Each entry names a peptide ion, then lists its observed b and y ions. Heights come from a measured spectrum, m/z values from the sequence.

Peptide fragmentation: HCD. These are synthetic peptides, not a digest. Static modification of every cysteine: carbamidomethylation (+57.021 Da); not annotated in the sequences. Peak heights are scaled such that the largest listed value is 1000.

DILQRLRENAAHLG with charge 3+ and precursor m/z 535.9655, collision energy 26
709.387, 1000 <b12++>
640.857, 416 <b11++>
189.123, 172 <y2>
605.339, 31 <b10++>
326.182, 19 <y3>
229.118, 16 <b2>
895.547, 16 <b7>
689.389, 15 <y12++>
512.799, 9 <b8++>
448.277, 8 <b7++>
632.847, 7 <y11++>
397.219, 6 <y4>

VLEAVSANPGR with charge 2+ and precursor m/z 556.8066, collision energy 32
601.305, 1000 <y6>
900.453, 634 <y9>
213.160, 526 <b2>
771.411, 492 <y8>
700.374, 454 <y7>
514.273, 217 <y5>
413.239, 207 <b4>
342.202, 206 <b3>
329.193, 185 <y3>
443.236, 147 <y4>
1013.537, 39 <y10>
175.119, 33 <y1>
512.308, 20 <b5>
350.690, 17 <y7++>
301.156, 16 <y6++>
232.140, 9 <y2>
507.272, 6 <y10++>
599.340, 5 <b6>
450.730, 4 <y9++>
670.377, 3 <b7>
784.420, 1 <b8>

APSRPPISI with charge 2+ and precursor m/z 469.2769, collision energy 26
433.758, 1000 <y8++>
719.420, 802 <b7>
219.134, 757 <y2>
769.457, 507 <y7>
806.452, 286 <b8>
403.730, 266 <b8++>
132.102, 218 <y1>
412.230, 169 <b4>
526.324, 167 <y5>
360.214, 157 <b7++>
866.509, 138 <y8>
303.672, 133 <b6++>
169.097, 128 <b2>
255.145, 76 <b5++>
682.425, 37 <y6>
509.283, 19 <b5>
256.129, 12 <b3>
429.271, 10 <y4>
606.336, 4 <b6>

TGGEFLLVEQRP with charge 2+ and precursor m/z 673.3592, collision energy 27
741.425, 1000 <y6>
628.341, 902 <y5>
529.273, 688 <y4>
854.509, 536 <y7>
345.140, 410 <b4>
1001.578, 384 <y8>
605.293, 293 <b6>
492.209, 266 <b5>
400.230, 252 <y3>
216.098, 184 <b3>
718.377, 149 <b7>
272.172, 134 <y2>
159.076, 118 <b2>
615.828, 88 <b11++>
817.445, 68 <b8>
116.071, 51 <y1>
1187.642, 45 <y10>
1130.620, 32 <y9>
1230.648, 24 <b11>
501.293, 14 <y8++>
1244.663, 13 <y11>
946.488, 12 <b9>
427.758, 8 <y7++>
371.216, 6 <y6++>
565.814, 6 <y9++>
1074.547, 6 <b10>
594.325, 3 <y10++>

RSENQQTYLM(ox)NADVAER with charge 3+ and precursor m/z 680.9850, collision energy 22
921.409, 1000 <y8>
589.294, 970 <y5>
774.374, 953 <y7>
660.331, 713 <y6>
726.830, 708 <b12++>
1007.454, 701 <b8>
422.699, 651 <b7++>
1034.494, 570 <y9>
844.391, 545 <b7>
517.750, 521 <y9++>
634.290, 448 <b10++>
560.773, 442 <b9++>
375.199, 384 <y3>
461.208, 376 <y8++>
743.343, 345 <b6>
504.231, 329 <b8++>
1120.538, 323 <b9>
599.282, 279 <y10++>
691.312, 221 <b11++>
615.284, 220 <b5>
474.267, 216 <y4>
1197.557, 200 <y10>
784.344, 189 <b13++>
372.175, 178 <b6++>
487.226, 158 <b4>
308.146, 126 <b5++>
304.162, 126 <y2>
649.806, 124 <y11++>
833.878, 111 <b14++>
1298.604, 101 <y11>
175.119, 99 <y1>
387.691, 72 <y7++>
373.183, 71 <b3>
1267.574, 61 <b10>
713.835, 54 <y12++>
834.886, 53 <y14++>
869.397, 44 <b15++>
933.918, 31 <b16++>
777.865, 21 <y13++>
244.140, 15 <b2>

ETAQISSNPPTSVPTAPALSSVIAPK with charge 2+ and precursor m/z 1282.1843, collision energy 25
866.996, 1000 <y18++>
1251.731, 949 <y13>
1732.984, 670 <y18>
831.384, 340 <b8>
982.593, 243 <y10>
1312.638, 171 <b13>
543.277, 162 <b5>
1635.932, 130 <y17>
244.166, 129 <y2>
315.203, 129 <y3>
430.193, 109 <b4>
1350.799, 107 <y14>
1437.831, 70 <y15>
630.309, 70 <b6>
928.437, 56 <b9>
701.419, 50 <y7>
428.287, 50 <y4>
1847.027, 49 <y19>
924.017, 49 <y19++>
1581.776, 46 <b16>
1011.049, 41 <y21++>
717.341, 41 <b7>
1053.630, 36 <y11>
1934.059, 29 <y20>
1067.591, 28 <y22++>
614.387, 25 <y6>
1213.570, 23 <b12>
1126.537, 22 <b11>
1131.621, 16 <y23++>
1538.879, 14 <y16>
527.355, 13 <y5>
814.503, 13 <y8>
1154.678, 12 <y12>
147.113, 11 <y1>
967.533, 11 <y20++>
1510.738, 9 <b15>
818.469, 8 <y17++>
1167.139, 8 <y24++>
231.098, 5 <b2>

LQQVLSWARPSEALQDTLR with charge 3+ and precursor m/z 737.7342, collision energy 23
985.526, 1000 <y17++>
871.963, 500 <y15++>
815.421, 398 <y14++>
242.150, 393 <b2>
921.497, 332 <y16++>
370.208, 172 <b3>
771.905, 167 <y13++>
469.277, 113 <b4>
678.865, 108 <y12++>
541.809, 70 <b9++>
643.347, 66 <y11++>
582.361, 64 <b5>
1129.585, 53 <y10>
565.296, 26 <y10++>
632.336, 22 <y5>
1049.556, 18 <y18++>
669.393, 18 <b6>
389.251, 17 <y3>
733.891, 14 <b13++>
745.420, 12 <y6>
504.278, 12 <y4>
1082.611, 11 <b9>
790.433, 10 <b14++>
926.509, 10 <b8>
855.472, 9 <b7>
698.373, 7 <b12++>
1032.532, 7 <y9>
175.119, 6 <y1>
945.500, 6 <y8>
316.672, 3 <y5++>
633.851, 3 <b11++>
911.976, 2 <b16++>

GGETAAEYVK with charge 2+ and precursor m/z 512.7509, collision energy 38
147.113, 1000 <y1>
680.361, 685 <y6>
609.324, 642 <y5>
115.050, 552 <b2>
781.409, 539 <y7>
409.245, 474 <y3>
246.181, 406 <y2>
538.287, 343 <y4>
244.093, 322 <b3>
345.140, 87 <b4>
910.452, 68 <y8>
416.178, 62 <b5>

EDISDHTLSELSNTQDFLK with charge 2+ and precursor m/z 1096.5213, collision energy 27
974.487, 1000 <y17++>
1281.632, 867 <y11>
798.326, 812 <b7>
1495.764, 778 <y13>
911.411, 580 <b8>
952.473, 519 <y8>
1394.716, 458 <y12>
407.265, 416 <y3>
1785.777, 405 <b16>
917.945, 401 <y16++>
893.392, 378 <b16++>
1065.557, 370 <y9>
260.197, 311 <y2>
816.915, 292 <y14++>
522.292, 273 <y4>
147.113, 272 <y1>

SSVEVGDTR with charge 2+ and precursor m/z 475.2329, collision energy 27
676.326, 1000 <y6>
547.283, 857 <y5>
448.215, 812 <y4>
775.394, 285 <y7>
403.182, 231 <b4>
276.167, 204 <y2>
175.071, 163 <b2>
274.140, 112 <b3>
388.201, 99 <y7++>
391.194, 42 <y3>
175.119, 40 <y1>
502.251, 29 <b5>
862.427, 23 <y8>
338.667, 20 <y6++>

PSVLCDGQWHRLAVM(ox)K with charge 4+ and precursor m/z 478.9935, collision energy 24
528.792, 1000 <y8++>
414.557, 756 <y10+++>
678.846, 673 <y11++>
758.861, 664 <y12++>
543.938, 626 <y13+++>
815.403, 607 <y13++>
605.971, 562 <y15+++>
397.245, 495 <b4>
621.332, 466 <y10++>
435.753, 431 <y7++>
576.961, 391 <y14+++>
672.302, 321 <b6>
284.160, 315 <b3>
185.092, 260 <b2>
592.821, 232 <y9++>
506.243, 202 <y12+++>
367.223, 137 <y6++>
589.620, 137 <b15+++>
557.275, 92 <b5>
352.864, 83 <y8+++>
446.212, 77 <b11+++>
857.382, 73 <b8>
393.217, 73 <y3>
452.900, 69 <y11+++>
147.113, 60 <y1>
540.609, 59 <b14+++>
729.324, 57 <b7>
464.254, 51 <y4>
507.586, 51 <b13+++>
294.148, 44 <y2>
668.814, 17 <b11++>
733.439, 17 <y6>
483.907, 15 <b12+++>
290.837, 13 <y7+++>